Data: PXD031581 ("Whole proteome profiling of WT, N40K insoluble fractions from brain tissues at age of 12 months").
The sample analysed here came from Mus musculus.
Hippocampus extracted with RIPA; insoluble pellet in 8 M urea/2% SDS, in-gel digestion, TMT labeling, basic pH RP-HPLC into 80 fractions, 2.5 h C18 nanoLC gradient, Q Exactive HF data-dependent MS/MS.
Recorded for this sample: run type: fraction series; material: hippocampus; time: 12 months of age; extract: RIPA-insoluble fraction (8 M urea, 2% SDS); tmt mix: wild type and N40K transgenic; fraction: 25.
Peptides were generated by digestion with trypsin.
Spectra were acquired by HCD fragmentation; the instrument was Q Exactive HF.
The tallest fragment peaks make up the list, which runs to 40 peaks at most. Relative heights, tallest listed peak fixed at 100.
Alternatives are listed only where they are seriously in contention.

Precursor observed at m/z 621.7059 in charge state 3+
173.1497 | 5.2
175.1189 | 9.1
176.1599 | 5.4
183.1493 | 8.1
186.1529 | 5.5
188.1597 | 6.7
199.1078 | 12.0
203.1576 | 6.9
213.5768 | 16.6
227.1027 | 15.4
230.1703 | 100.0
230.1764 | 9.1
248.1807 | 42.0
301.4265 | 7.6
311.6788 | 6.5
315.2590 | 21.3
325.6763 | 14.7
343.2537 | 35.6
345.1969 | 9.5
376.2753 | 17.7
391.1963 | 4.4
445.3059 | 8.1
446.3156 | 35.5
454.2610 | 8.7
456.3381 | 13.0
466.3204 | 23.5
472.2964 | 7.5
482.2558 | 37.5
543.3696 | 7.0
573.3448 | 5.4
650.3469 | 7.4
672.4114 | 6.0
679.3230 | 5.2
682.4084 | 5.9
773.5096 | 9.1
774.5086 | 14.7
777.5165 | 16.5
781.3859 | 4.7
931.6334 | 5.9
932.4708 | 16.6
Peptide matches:
1) [+229.1629]-ILSC[+57.0215]NDPTK[+229.1629]K[+229.1629] (99%)
Formula: C73[13C]12H146N17[15N]3O23S | Precursor error: +2.9 ppm | Backbone bonds with an ion: 5 of 9 | Protein's organism: Mus musculus | Precursor neutral mass: 1862.096 Da
Identified fragments:
173.1497 | 5.2 (?)
175.1189 | 9.1 (?)
176.1599 | 5.4 (?)
183.1493 | 8.1 (?)
186.1529 | 5.5 (?)
188.1597 | 6.7 (?)
199.1078 | 12.0 (?)
203.1576 | 6.9 (?)
213.5768 | 16.6 (?)
227.1027 | 15.4 (?)
230.1703 | 100.0 (intact tag)
230.1764 | 9.1 (?)
248.1807 | 42.0 (?)
301.4265 | 7.6 (?)
311.6788 | 6.5 (?)
315.2590 | 21.3 (a1)
325.6763 | 14.7 (?)
343.2537 | 35.6 (b1)
345.1969 | 9.5 (?)
376.2753 | 17.7 (y1)
391.1963 | 4.4 (?)
445.3059 | 8.1 (?)
446.3156 | 35.5 (?)
454.2610 | 8.7 (?)
456.3381 | 13.0 (b2)
466.3204 | 23.5 (y4++)
472.2964 | 7.5 (?)
482.2558 | 37.5 (?)
543.3696 | 7.0 (b3)
573.3448 | 5.4 (?)
650.3469 | 7.4 (?)
672.4114 | 6.0 (?)
679.3230 | 5.2 (?)
682.4084 | 5.9 (?)
773.5096 | 9.1 (?)
774.5086 | 14.7 (?)
777.5165 | 16.5 (?)
781.3859 | 4.7 (?)
931.6334 | 5.9 (y4)
932.4708 | 16.6 (b6)